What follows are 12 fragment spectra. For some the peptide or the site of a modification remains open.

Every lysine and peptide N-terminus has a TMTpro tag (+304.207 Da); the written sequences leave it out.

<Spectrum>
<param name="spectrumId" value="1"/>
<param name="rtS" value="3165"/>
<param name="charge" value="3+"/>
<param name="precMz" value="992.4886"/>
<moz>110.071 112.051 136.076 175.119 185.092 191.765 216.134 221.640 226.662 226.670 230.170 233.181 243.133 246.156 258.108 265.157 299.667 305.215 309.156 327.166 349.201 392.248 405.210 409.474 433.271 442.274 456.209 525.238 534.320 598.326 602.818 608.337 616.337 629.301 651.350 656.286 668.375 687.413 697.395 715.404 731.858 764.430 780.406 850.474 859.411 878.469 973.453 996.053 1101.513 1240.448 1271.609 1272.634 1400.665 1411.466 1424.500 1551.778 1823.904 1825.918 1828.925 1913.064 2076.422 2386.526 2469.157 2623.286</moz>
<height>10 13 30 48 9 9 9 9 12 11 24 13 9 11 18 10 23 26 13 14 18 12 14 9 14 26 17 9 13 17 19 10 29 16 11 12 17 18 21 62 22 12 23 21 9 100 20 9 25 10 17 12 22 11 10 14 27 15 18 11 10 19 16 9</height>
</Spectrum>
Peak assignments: b5 at 878.469, b4 at 715.404, y1 at 175.119, Imm-Y at 136.076, b3 at 616.337, b1 at 442.274, whole tag at 305.215, y9 at 1101.513, b3-H2O²⁺ at 299.667, b10²⁺ at 731.858, y12 at 1400.665, a5 at 850.474, b4-H2O at 697.395, y8 at 973.453, b8²⁺ at 602.818, b4-H2O²⁺ at 349.201, int QE at 258.108, a4 at 687.413, b3-H2O at 598.326, int PTQE at 456.209, y11 at 1271.609, y5 at 629.301, y3 at 405.210, int PTQ at 327.166, int PTQ-H2O at 309.156, Imm-H at 110.071, b2²⁺ at 265.157, y7 at 859.411, y4-NH3 at 525.238, b1²⁺ at 221.640, int EL at 243.133
Match: HSSVYPTQEELEAVQNMVSHTER [confident, 99%]

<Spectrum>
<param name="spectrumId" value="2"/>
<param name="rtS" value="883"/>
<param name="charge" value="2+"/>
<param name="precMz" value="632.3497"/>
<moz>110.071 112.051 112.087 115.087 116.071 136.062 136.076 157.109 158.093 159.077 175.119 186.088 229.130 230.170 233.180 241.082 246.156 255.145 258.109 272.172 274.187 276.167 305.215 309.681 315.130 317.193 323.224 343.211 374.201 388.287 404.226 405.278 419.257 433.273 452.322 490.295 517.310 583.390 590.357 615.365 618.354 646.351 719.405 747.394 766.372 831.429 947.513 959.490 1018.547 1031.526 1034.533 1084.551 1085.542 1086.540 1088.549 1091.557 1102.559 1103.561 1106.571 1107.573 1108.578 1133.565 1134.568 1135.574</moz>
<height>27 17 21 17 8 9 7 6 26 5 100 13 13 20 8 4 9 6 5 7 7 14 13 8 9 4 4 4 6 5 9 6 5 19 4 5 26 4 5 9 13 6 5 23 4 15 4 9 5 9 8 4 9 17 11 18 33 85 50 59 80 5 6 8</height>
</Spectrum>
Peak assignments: y1 at 175.119, y1-NH3 at 158.093, y5 at 517.310, b4 at 747.394, Imm-R-NH3 at 112.087, b1 at 433.273, y8 at 831.429, b3 at 618.354, y2-NH3 at 229.130, whole tag at 305.215, y2 at 246.156, y4 at 404.226, int GQE at 315.130, y6 at 646.351, a1 at 405.278, y1-H2O at 157.109, a3 at 590.357, b2 at 490.295, a4 at 719.405, b7 at 1018.547, y3 at 317.193, b6 at 947.513
Match: QGQELSAAR [confident, 99%]

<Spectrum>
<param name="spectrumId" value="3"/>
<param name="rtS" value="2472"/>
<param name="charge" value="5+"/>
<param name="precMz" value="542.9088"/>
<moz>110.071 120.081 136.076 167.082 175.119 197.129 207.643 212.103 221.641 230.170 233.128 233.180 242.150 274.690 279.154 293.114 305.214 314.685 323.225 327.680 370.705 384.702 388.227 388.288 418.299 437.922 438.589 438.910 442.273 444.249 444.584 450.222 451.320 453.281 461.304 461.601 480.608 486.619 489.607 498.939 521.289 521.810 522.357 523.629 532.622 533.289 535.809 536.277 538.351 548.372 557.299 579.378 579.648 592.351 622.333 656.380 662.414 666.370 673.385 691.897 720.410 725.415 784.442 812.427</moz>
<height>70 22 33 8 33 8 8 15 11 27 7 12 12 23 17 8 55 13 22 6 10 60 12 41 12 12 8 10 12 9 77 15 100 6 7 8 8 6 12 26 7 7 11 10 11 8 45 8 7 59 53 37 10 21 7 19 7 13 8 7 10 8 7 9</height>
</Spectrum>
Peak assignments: y1 at 451.320, b6³⁺ at 444.584, Imm-H at 110.071, b4²⁺ at 384.702, y2 at 548.372, whole tag at 305.214, b2 at 557.299, Imm-Y at 136.076, b7³⁺ at 498.939, y2²⁺ at 274.690, b2²⁺ at 279.154, b5²⁺ at 450.222, int PN at 212.103, b6²⁺ at 666.370, b1 at 442.273, int LQ at 242.150, b1²⁺ at 221.641, b9³⁺ at 579.648, b8²⁺ at 812.427, int KYE at 725.415, int YE at 293.114, y3 at 662.414, b10³⁺ at 622.333, b3²⁺ at 327.680
Match: HDPNMKYELQLANPK [confident, 99%]

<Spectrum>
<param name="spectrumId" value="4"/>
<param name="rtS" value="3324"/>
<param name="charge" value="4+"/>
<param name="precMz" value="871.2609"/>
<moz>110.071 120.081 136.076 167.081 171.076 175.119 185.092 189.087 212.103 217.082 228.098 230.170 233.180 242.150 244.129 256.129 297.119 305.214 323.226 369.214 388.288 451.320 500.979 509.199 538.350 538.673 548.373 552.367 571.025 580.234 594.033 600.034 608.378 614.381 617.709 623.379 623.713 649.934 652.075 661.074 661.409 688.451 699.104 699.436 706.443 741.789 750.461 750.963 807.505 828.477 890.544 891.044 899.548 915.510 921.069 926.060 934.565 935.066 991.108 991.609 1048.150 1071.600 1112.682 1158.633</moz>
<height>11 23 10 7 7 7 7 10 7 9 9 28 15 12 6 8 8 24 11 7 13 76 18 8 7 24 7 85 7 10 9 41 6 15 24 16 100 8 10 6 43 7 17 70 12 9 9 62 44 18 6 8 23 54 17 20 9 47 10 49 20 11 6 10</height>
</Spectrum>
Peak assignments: b9³⁺ at 623.713, y2 at 552.367, y1 at 451.320, y3 at 699.436, b5²⁺ at 750.963, y5 at 915.510, b10²⁺ at 991.609, b9²⁺ at 935.066, b6²⁺ at 807.505, b10³⁺ at 661.409, b8³⁺ at 600.034, whole tag at 305.214, b6³⁺ at 538.673, Imm-F at 120.081, b8²⁺ at 899.548, b11²⁺ at 1048.150, b9-H2O²⁺ at 926.060, b5³⁺ at 500.979, y4 at 828.477, b11³⁺ at 699.104, int LQ at 242.150, y7 at 1071.600, int TS at 189.087, y8 at 1158.633, b12³⁺ at 741.789, int ES at 217.082, int PSA at 256.129, b8-H2O²⁺ 13C at 891.044, b3²⁺ at 649.934, int PS at 185.092, b7³⁺ at 571.025, int LPSA at 369.214, int TS-H2O at 171.076, int PS-H2O at 167.081, int SGV at 244.129, b8-H2O²⁺ at 890.544
Match: KKESDLPSAILQTSGVSEFTK [confident, 99%]

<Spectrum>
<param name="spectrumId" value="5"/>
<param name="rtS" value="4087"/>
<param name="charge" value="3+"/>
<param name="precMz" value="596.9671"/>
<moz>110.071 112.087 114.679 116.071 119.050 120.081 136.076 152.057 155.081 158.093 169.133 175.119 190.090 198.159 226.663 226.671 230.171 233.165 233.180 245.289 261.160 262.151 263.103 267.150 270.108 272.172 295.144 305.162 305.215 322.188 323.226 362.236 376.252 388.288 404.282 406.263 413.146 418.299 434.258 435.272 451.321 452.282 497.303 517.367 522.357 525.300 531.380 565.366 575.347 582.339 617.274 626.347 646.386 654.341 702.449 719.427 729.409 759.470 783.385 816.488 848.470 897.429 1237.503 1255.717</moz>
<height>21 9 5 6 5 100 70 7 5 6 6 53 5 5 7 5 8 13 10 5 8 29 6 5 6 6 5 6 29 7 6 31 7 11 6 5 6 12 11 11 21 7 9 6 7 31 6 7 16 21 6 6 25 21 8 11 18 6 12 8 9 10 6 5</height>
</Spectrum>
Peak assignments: Imm-F at 120.081, Imm-Y at 136.076, y1 at 175.119, b1 at 362.236, b2 at 525.300, whole tag at 305.215, b3 at 654.341, y4 at 582.339, y5 at 729.409, int FI-CO at 233.165, b4 at 783.385, y3 at 435.272, b5 at 897.429, a2 at 497.303, Imm-R-NH3 at 112.087, int FI at 261.160, y2 at 322.188, a3 at 626.347, y2-NH3 at 305.162, y1-NH3 at 158.093, int FF at 295.144, int FF-CO at 267.150
Match: GYEENYFFIFR [confident, 99%]

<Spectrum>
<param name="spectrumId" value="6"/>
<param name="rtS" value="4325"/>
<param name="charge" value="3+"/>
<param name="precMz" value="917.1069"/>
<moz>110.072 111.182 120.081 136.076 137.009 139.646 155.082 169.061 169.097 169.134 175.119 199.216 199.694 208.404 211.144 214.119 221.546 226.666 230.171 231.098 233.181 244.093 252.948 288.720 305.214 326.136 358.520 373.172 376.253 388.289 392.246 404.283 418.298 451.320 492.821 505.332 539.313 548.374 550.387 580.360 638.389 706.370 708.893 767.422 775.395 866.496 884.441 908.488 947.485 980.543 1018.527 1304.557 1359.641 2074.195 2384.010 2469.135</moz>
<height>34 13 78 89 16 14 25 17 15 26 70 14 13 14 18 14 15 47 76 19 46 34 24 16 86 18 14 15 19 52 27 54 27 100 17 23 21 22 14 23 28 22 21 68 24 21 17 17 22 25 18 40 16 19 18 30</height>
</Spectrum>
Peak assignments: whole tag at 305.214, Imm-F at 120.081, y1 at 175.119, b4 at 767.422, b3 at 638.389, b1 at 392.246, b6 at 980.543, y7-CH4SO at 775.395, y9-CH4SO at 947.485, b5 at 866.496, b2 at 539.313, int TEAA at 373.172, int AAA at 214.119
Match: SFVEVNEEGTEAAAATAAIM[+15.9949]MMR [tentative, 40%] / SFVEVNEEGTEAAAATAAIMM[+15.9949]MR [doubtful, 25%] / SFVEVNEEGTEAAAATAAIMMM[+15.9949]R [doubtful, 20%]

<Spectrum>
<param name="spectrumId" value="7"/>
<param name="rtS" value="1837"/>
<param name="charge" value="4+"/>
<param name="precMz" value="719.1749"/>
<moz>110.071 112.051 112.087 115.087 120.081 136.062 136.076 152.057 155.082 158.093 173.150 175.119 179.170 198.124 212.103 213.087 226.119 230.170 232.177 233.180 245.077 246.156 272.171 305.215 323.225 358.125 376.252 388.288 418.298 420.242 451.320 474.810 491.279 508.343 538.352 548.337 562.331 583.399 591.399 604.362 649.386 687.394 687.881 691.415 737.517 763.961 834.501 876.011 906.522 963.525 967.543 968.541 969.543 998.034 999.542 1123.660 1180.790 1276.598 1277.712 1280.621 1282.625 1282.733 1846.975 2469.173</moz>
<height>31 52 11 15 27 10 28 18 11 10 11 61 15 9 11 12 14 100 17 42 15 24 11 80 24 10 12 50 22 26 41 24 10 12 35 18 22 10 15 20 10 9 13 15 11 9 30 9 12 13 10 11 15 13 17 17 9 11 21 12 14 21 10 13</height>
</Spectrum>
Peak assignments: whole tag at 305.215, y1 at 451.320, y2 at 538.352, b5²⁺ at 562.331, b5 at 1123.660, b1 at 737.517, y5 at 1180.790, y10²⁺ at 876.011
Match: KAEGEPQEESPLKSK [fairly confident, 90%]

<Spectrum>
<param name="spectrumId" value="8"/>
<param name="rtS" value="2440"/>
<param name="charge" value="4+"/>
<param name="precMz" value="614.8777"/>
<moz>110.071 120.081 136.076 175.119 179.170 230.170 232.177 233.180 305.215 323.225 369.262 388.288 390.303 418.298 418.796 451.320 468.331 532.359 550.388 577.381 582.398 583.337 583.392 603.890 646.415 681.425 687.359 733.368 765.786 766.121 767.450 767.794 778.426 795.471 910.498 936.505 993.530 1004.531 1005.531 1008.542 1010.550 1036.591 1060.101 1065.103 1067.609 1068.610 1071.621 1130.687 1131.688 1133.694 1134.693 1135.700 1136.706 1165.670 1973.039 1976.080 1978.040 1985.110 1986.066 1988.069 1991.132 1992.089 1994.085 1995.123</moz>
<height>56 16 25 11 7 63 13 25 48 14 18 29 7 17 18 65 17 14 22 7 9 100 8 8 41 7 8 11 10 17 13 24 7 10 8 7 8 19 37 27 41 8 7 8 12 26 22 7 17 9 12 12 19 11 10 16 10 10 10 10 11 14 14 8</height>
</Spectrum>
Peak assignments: y7²⁺ at 583.337, y1 at 451.320, whole tag at 305.215, b6²⁺ at 646.415, y2 at 550.388, b1²⁺ at 369.262, b2²⁺ at 418.796, b3²⁺ at 468.331, b4²⁺ at 532.359, y7 at 1165.670, y4 at 795.471, y5 at 910.498, y3 at 681.425
Match: KVVQLDVRDNMVK [confident, 99%]

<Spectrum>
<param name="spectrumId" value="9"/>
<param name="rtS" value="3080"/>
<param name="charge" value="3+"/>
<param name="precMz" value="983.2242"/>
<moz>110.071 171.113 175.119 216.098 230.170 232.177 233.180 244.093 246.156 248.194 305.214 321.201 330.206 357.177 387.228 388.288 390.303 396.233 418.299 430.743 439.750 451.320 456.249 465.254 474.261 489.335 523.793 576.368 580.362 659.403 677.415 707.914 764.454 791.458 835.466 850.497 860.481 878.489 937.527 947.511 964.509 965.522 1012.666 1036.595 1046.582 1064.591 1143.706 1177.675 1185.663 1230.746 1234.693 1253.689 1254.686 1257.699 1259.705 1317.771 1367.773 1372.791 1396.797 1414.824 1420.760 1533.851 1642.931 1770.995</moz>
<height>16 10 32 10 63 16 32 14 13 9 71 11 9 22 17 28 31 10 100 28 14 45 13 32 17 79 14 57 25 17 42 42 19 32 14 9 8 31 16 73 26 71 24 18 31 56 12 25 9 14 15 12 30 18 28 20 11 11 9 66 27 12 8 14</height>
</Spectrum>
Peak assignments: b1 at 418.299, b2 at 489.335, b7-H2O at 947.511, b7 at 965.522, whole tag at 305.214, y7 at 1414.824, b3 at 576.368, b8 at 1064.591, y1 at 451.320, y7²⁺ at 707.914, b4 at 677.415, b5 at 791.458, a1 at 390.303, b6 at 878.489, b8-H2O at 1046.582, b12 at 1420.760, int PSSMKE at 964.509, b9 at 1177.675, y2 at 580.362, y3 at 1012.666, int LGAD at 357.177, y6 at 1317.771, y8²⁺ at 764.454, a8 at 1036.595, b4-H2O at 659.403, a7 at 937.527, b10 at 1234.693, int PSSMK at 835.466, int GAD at 244.093, y5 at 1230.746, y11 at 1770.995, y4 at 1143.706, b13 at 1533.851, int LG at 171.113, int TN at 216.098, a6 at 850.497, b6-H2O at 860.481, y9 at 1642.931
Match: LASTNSSVLGADLPSSMKEK [confident, 99%]

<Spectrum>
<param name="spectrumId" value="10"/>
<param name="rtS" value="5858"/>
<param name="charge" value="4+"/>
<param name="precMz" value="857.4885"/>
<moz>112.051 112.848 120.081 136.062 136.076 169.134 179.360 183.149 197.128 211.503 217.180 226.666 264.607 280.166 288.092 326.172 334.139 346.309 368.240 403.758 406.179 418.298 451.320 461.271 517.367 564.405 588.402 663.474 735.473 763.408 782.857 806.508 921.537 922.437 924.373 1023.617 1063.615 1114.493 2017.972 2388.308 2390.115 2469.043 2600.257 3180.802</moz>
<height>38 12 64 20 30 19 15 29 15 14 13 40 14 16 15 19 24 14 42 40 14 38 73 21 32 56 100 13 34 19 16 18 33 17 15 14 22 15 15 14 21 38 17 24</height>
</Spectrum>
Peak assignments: b3 at 588.402, y1 at 451.320, Imm-F at 120.081, y2 at 564.405, b1 at 418.298, b4 at 735.473, b6 at 921.537, b2 at 517.367, Imm-Y at 136.076, int FAD at 334.139, b8 at 1063.615, int VEP at 326.172, int PV-CO at 169.134, b5 at 806.508, int PV at 197.128, y7 at 1023.617, y3 at 663.474
Match: IVAFADAAVEPIDFPIAPVYAASMVLK [fairly confident, 90%]

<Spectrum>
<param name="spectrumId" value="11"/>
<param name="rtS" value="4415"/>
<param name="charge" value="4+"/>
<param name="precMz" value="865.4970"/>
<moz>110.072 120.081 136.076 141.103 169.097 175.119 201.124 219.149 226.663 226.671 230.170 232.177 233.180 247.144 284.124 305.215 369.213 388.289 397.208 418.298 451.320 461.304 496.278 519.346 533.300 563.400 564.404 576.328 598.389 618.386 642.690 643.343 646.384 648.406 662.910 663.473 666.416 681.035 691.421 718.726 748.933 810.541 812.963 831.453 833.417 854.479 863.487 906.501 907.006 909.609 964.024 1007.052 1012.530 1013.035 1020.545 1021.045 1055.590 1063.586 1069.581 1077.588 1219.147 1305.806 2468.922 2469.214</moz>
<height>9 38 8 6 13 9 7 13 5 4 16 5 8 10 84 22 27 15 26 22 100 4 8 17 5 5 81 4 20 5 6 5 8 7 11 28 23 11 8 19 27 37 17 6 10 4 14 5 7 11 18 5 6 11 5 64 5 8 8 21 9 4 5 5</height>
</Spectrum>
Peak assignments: y1 at 451.320, int PAD at 284.124, y2 at 564.404, b13²⁺ at 1021.045, Imm-F at 120.081, y4 at 810.541, y3 at 663.473, b8²⁺ at 748.933, int IPAD at 397.208, b3 at 666.416, whole tag at 305.215, b1 at 418.298, b14²⁺ at 1077.588, b5²⁺ at 598.389, b12²⁺ at 964.024, b2 at 519.346, b9²⁺ at 812.963, b10²⁺ at 863.487, int VF-CO at 219.149, int PA at 169.097, b6²⁺ at 662.910, y5 at 909.609, b13-NH3²⁺ 13C at 1013.035, int VF at 247.144, b17²⁺ at 1219.147, int PADIV at 496.278, b7²⁺ at 691.421, b3-H2O at 648.406, b11²⁺ at 907.006, b13-NH3²⁺ at 1012.530, int PKEGD at 831.453, int PA-CO at 141.103, int PADIVF at 643.343, b10-H2O²⁺ at 854.479, y9 at 1305.806
Match: ITFPKEGDQTSNNIPADIVFVLK [confident, 99%]

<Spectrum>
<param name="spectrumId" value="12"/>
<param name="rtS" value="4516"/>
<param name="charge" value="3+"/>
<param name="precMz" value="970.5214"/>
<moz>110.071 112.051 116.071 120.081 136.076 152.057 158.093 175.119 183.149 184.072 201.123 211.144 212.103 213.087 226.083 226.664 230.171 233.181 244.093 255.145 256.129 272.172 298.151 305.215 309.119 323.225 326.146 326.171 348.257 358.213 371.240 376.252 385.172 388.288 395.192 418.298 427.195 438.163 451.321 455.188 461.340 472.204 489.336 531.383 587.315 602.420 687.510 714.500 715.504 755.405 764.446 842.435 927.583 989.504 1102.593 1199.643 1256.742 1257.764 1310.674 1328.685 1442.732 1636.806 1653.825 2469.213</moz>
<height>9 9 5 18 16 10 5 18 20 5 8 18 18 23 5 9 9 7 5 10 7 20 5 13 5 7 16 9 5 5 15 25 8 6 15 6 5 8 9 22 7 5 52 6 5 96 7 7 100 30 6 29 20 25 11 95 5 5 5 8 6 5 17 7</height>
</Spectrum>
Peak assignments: b4 at 715.504, b3 at 602.420, y11 at 1199.643, b2 at 489.336, y7 at 755.405, y8 at 842.435, y9 at 989.504, b1 at 376.252, int PD at 213.087, int EPNN at 455.188, y2 at 272.172, int LP-CO at 183.149, b6 at 927.583, Imm-F at 120.081, int LP at 211.144, y1 at 175.119, int PN at 212.103, y15 at 1653.825, int PNN at 326.146, y3 at 371.240, whole tag at 305.215, y10 at 1102.593, y2-NH3 at 255.145, int LPD at 326.171, int PASE at 385.172, int LS at 201.123, y12 at 1328.685, int SPA at 256.129, a4 at 687.510, a2 at 461.340, y13 at 1442.732, y1-NH3 at 158.093, a1 at 348.257, int NE-H2O at 226.083, b9 at 1256.742, int NE at 244.093, y12-H2O at 1310.674, y5 at 587.315, y15-NH3 at 1636.806, int PLF at 358.213
Match: AILLPDLSEPNNEPLFSPASEVPR [confident, 99%]

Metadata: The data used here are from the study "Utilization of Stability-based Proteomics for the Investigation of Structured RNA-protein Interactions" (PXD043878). The analysed material came from Homo sapiens. Sample details: strain: LNCaP; material: nuclear lysate. The peptides result from digestion with trypsin. Mass spectrometer Orbitrap Exploris 480, fragmentation HCD.